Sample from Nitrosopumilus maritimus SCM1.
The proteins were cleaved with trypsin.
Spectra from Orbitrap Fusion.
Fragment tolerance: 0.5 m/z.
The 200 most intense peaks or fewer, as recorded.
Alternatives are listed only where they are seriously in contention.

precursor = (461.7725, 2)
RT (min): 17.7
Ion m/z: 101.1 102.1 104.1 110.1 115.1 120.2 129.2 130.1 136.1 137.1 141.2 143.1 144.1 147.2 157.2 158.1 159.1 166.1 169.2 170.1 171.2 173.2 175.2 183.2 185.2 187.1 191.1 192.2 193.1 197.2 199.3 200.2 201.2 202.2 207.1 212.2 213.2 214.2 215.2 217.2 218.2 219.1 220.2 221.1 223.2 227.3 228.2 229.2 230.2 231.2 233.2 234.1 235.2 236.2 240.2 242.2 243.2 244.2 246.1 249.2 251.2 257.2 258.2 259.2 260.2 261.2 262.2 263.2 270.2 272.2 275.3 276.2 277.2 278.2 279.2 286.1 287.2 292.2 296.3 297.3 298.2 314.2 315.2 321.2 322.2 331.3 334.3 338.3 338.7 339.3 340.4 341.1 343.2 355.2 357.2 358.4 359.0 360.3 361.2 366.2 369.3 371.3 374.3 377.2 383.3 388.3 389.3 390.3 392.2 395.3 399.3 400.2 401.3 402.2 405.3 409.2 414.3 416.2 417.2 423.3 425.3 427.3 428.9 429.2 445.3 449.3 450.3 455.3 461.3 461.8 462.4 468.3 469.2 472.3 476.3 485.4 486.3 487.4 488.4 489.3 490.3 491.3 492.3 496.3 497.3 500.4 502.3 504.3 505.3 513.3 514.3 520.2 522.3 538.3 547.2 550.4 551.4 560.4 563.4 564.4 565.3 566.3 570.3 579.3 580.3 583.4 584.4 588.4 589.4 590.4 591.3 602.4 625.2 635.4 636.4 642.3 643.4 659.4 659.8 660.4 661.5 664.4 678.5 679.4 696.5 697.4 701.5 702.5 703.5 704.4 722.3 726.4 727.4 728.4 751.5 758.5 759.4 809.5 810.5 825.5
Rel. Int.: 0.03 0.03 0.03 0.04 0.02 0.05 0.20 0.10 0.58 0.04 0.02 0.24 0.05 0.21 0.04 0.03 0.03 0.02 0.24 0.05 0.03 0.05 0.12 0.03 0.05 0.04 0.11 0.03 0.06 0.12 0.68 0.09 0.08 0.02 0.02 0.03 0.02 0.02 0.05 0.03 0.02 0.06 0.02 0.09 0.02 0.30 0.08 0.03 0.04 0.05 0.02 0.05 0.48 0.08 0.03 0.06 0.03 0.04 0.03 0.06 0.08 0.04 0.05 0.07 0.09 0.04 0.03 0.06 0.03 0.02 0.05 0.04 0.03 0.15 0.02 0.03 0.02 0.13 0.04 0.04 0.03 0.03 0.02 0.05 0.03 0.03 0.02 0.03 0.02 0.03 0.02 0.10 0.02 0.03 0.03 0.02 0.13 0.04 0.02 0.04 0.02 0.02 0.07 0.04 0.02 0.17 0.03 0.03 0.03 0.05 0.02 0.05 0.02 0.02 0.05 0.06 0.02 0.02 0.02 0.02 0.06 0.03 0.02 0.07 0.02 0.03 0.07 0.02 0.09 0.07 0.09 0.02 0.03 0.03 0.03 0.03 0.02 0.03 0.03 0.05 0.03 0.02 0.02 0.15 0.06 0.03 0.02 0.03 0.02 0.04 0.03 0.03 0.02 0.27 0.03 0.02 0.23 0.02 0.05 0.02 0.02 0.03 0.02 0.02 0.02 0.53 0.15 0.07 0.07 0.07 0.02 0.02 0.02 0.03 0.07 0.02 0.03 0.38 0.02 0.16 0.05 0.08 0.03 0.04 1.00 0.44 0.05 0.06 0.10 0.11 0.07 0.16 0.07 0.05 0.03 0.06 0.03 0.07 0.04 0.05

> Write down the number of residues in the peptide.
8 residues long.

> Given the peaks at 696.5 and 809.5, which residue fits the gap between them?
Peak-to-peak difference 113.0; matches leucine or isoleucine (L/I), residue mass 113.1.

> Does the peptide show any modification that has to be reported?
No, none.

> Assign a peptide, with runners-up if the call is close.
#1 LIISSAYR [99%]

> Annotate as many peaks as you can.
136.1 [immonium Y], 175.2 [y1], 199.3 [a2], 227.3 [b2], 292.2 [y5 2+], 338.3 [y2], 496.3 [y4], 497.3 [y4 isotope], 583.4 [y5], 584.4 [y5 isotope], 696.5 [y6], 697.4 [y6 isotope], 809.5 [y7], 810.5 [y7 isotope]

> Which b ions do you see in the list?
b2.

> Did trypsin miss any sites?
Missed cleavages: none.

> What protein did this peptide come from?
Short-chain dehydrogenase/reductase SDR (Nmar_0173, A9A1U8), residues 118 to 125.

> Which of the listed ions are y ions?
y1, y2, y4, y5, y6 and y7.